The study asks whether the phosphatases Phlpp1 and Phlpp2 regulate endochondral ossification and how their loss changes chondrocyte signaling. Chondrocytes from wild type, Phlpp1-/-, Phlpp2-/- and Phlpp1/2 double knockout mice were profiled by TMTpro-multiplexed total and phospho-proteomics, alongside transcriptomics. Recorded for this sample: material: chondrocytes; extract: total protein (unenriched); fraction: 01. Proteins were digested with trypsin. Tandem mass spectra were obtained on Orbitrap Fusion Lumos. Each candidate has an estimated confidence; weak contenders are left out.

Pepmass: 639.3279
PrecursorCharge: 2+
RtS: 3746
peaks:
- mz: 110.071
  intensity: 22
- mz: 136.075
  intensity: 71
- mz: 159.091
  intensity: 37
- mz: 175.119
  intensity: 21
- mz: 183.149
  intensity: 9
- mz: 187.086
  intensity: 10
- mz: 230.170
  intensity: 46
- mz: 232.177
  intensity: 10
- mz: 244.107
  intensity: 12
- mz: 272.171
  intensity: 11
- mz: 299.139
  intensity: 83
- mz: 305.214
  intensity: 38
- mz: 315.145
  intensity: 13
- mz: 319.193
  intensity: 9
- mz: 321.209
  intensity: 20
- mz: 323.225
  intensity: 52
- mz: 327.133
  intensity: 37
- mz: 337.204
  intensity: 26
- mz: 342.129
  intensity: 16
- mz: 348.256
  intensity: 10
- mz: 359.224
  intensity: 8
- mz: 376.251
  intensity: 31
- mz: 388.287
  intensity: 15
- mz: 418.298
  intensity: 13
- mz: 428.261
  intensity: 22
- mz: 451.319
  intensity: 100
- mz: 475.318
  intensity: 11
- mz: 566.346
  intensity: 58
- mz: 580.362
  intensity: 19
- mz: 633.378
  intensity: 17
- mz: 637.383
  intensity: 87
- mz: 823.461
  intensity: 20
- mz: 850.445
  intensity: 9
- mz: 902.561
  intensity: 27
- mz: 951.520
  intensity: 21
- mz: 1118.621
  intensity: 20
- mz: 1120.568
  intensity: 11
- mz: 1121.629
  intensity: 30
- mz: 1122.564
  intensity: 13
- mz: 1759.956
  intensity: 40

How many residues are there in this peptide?
Residue count: 8.

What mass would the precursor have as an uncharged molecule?
The neutral mass is 1276.641 Da, from (m/z − 1.00728) × 2.

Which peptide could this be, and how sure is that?
YYAGWADK(tmtpro)
Conf.: almost certain
Next best: n/a

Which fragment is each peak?
451.319 is y1; 566.346 is y2; 637.383 is y3; 823.461 is y4; 951.520 is y6; 327.133 is b2; 299.139 is a2; 244.107 is int(GW); 315.145 is int(AGW); 136.075 is imm. Y; 159.091 is imm. W; 305.214 is tag ion

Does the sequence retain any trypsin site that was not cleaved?
No.

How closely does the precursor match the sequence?
The theoretical value, m/z 639.3279, yields a relative error of 0.0 ppm.